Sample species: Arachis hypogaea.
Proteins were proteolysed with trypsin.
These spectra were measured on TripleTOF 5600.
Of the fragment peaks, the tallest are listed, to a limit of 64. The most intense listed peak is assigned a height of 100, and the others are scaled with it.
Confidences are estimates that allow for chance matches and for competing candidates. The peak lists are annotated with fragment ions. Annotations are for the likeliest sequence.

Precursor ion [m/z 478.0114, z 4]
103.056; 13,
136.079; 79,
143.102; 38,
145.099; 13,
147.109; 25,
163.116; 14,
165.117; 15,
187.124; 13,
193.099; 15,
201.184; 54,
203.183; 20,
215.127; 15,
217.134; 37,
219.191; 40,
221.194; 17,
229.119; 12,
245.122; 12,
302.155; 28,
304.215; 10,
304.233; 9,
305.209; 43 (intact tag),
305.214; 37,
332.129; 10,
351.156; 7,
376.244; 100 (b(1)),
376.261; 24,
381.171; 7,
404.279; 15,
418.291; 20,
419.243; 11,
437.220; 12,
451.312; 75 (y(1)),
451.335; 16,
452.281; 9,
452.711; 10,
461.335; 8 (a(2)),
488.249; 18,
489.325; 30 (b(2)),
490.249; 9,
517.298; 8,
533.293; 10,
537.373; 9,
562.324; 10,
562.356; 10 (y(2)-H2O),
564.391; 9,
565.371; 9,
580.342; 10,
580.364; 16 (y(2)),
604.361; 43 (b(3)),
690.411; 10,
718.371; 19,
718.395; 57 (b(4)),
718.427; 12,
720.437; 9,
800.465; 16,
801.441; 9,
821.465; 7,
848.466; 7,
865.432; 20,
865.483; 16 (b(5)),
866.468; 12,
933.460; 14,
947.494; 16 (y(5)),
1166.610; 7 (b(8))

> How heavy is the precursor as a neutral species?
A neutral mass of 1908.016 Da follows from (m/z − 1.00728) × 4.

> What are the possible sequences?
(itraq8)-ALDNFPFGYEK(itraq8) (confidence 0.99)